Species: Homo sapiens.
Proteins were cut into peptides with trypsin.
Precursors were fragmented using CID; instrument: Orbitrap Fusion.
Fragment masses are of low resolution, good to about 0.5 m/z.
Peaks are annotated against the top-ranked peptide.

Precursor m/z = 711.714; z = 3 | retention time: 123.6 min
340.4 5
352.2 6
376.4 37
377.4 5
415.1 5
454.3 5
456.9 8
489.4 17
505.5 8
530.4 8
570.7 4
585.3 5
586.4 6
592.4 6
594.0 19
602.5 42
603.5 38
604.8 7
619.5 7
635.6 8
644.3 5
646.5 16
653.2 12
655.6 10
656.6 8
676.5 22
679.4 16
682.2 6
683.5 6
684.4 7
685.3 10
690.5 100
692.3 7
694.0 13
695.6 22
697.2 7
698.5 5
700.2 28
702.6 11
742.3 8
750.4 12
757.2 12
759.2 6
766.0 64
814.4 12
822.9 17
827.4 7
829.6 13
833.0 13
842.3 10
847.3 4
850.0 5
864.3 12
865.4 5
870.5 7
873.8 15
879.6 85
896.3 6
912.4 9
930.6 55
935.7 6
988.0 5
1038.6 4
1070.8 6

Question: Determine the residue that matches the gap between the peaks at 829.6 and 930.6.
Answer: The interval measures 101.0 and matches threonine (T), residue mass 101.0.

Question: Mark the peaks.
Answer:
y1	376.4
y2	489.4
y4	750.4
y8^2	602.5
y9^2	653.2
b3	530.4
b6	829.6
b7	930.6
b10^2	635.6
b12^2	766.0
b13^2	822.9
b14^2	879.6
y3-NH3	586.4
b7-H2O	912.4
b8-H2O^2	505.5
b12-H2O^2	757.2
y1 13C	377.4

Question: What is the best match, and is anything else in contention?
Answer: [TMT6plex]-GQDPDSTPLENFNIK[TMT6plex] - almost certain

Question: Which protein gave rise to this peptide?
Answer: Disheveled-associated activator of morphogenesis 1 (DAAM1, Q9Y4D1), residues 419 to 433.

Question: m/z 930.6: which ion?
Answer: Ion b7 is the peak at m/z 930.6: the first 7 residues (GQDPDST), charge 1+.